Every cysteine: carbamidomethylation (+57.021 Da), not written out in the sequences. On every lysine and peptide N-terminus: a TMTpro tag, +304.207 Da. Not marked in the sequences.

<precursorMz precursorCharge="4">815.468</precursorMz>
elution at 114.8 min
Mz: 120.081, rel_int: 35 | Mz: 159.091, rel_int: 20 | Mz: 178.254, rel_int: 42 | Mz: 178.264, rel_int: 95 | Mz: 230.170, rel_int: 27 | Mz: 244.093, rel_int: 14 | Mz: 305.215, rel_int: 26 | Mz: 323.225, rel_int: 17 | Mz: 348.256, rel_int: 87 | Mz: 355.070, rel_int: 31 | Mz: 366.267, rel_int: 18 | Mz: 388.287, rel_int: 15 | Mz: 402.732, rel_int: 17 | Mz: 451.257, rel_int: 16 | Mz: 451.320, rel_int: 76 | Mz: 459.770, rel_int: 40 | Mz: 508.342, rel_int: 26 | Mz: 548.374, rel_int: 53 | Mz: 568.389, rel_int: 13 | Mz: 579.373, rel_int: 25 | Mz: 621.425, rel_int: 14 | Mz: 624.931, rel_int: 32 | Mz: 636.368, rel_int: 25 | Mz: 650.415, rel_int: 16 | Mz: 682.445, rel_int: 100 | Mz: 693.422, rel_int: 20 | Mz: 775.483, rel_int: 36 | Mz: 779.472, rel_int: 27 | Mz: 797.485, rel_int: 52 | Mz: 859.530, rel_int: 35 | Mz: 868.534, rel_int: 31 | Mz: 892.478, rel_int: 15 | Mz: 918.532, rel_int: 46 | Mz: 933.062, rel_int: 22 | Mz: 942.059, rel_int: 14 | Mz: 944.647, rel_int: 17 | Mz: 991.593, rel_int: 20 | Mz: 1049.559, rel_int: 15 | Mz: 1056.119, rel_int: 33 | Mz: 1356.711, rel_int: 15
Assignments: y1 at 451.320 | y2 at 579.373 | y3 at 693.422 | y5 at 918.532 | y5++ at 459.770 | b5++ at 568.389 | b6++ at 624.931 | b7++ at 682.445 | b8++ at 775.483 | b10++ at 868.534 | b11++ at 942.059 | b12++ at 991.593 | b13++ at 1056.119 | y4-NH3++ at 402.732 | y5-NH3++ at 451.257 | b10-H2O++ at 859.530 | b11-H2O++ at 933.062 | F immonium at 120.081 | W immonium at 159.091 | cleaved tag at 305.215
First choice: LALKTIDWVSFVEVMPQNQK [90%]
Modifications: only the fixed ones; Chemical formula: C132[13C]21H247N29[15N]6O39S; Calculated monoisotopic mass: 3257.8668 Da; Share of listed intensity explained: 51%; Bond coverage: 12 of 19; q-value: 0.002; Species: Mus musculus; Precursor neutral mass: 3257.843 Da; Residues the ladder does not order: L1-T5, V9-S10, V14-M15, P16-Q17

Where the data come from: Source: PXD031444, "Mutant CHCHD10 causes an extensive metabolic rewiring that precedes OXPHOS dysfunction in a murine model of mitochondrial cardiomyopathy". Sample origin: Mus musculus. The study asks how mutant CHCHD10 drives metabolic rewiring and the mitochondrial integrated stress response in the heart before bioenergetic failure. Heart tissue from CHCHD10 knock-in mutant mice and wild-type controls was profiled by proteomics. Sample conditions: material: heart. The digest was prepared with trypsin. The mass spectrometer used was Orbitrap Fusion Lumos, with HCD as the fragmentation method.